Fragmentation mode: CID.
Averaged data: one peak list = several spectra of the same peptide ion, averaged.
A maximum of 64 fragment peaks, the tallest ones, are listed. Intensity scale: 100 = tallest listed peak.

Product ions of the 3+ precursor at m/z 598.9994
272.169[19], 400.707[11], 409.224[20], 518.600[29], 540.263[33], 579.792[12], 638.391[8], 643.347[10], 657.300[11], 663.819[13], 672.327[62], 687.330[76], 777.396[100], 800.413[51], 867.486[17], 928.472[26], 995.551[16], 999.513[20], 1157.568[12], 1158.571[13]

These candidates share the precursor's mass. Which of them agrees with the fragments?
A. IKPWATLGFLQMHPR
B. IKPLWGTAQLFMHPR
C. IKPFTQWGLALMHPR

Option: B; peptide: IKPLWGTAQLFMHPR. The counts of b and y ions that match are 6 for A, 14 for B and 4 for C.

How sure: confident
Peak identities: 272.169 y2+; 400.707 y6++; 409.224 y3+; 518.600 y13+++; 540.263 y4+; 638.391 b5+; 663.819 y11-NH3++; 672.327 y11++; 687.330 y5+; 777.396 y13++; 800.413 y6+; 867.486 b8+; 928.472 y7+; 995.551 b9+; 999.513 y8+; 1157.568 y10+; 1158.571 y10+ isotope